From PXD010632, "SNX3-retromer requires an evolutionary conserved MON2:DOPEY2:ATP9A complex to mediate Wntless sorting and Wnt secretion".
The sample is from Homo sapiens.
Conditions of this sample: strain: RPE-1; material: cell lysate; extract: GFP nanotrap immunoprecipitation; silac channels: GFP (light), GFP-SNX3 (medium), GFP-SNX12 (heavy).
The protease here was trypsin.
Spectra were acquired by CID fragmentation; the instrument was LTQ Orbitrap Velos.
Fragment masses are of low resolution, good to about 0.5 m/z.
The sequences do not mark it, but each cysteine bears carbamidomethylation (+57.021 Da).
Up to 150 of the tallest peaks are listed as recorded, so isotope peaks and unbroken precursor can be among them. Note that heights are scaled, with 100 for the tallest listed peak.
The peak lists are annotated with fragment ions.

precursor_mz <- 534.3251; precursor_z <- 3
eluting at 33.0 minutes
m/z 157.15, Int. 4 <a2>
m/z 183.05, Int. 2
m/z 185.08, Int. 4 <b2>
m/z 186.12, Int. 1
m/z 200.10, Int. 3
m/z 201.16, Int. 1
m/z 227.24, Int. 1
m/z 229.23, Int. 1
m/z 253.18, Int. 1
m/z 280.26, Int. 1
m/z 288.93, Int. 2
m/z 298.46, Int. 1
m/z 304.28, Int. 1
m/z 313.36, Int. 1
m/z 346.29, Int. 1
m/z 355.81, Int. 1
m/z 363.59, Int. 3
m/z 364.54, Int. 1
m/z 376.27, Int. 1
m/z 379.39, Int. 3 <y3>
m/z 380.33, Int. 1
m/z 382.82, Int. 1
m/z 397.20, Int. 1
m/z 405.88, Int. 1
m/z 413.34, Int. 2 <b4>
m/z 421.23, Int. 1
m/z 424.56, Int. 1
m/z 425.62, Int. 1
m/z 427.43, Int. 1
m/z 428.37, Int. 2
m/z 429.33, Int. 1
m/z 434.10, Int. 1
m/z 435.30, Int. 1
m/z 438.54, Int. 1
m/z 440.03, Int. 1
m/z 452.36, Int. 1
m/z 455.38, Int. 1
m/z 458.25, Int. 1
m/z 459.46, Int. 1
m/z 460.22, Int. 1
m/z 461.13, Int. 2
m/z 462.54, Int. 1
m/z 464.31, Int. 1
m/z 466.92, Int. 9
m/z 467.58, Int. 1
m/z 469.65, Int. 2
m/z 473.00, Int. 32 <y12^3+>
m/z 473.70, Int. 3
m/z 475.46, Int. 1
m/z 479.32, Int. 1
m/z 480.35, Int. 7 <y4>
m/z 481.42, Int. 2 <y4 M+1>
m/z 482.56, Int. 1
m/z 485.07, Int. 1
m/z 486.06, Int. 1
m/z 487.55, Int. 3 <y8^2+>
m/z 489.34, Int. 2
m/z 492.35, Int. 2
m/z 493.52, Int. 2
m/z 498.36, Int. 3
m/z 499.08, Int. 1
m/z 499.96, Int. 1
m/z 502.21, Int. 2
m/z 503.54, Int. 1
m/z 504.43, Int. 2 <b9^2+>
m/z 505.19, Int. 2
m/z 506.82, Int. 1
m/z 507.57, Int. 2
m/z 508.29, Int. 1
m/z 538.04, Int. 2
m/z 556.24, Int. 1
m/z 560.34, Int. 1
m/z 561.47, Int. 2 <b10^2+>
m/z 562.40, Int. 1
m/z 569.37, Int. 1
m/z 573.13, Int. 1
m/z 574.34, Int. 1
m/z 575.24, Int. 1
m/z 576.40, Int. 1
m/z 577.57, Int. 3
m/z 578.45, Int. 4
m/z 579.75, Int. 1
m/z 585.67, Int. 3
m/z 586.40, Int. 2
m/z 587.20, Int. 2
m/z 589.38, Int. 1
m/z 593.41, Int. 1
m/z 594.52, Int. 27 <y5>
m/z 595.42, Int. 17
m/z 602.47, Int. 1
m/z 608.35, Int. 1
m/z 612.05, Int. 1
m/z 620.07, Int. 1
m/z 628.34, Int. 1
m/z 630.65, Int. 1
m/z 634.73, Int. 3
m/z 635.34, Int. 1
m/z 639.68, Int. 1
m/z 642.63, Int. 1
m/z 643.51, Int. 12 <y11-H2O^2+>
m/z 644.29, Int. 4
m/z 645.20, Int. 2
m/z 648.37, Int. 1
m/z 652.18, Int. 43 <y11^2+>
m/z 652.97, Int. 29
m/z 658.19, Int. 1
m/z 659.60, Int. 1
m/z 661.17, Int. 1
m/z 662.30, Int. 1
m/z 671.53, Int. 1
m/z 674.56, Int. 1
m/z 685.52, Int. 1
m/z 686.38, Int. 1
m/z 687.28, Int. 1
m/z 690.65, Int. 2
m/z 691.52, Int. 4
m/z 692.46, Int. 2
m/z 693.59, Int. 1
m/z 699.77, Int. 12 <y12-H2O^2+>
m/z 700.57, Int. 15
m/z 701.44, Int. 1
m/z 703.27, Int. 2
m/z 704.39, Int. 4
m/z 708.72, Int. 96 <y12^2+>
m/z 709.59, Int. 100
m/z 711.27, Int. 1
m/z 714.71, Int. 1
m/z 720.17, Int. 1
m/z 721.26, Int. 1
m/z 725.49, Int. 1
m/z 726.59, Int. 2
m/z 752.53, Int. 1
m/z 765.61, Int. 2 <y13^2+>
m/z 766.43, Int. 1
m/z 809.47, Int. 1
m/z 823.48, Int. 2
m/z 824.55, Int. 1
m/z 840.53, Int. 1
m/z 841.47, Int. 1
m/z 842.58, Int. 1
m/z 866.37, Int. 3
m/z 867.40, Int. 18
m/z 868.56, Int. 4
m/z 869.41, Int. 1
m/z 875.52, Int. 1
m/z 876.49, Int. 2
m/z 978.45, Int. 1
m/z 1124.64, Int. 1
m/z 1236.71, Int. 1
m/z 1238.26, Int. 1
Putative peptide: ALLDNTK[+4.0251]DK[+4.0251]NTVVR[+6.0201]
Probability: 0.99
Not ruled out: none found
Intensity explained: 42%
Organism: Homo sapiens
Order taken from the database: N5-T6, K7-K9, V12-R14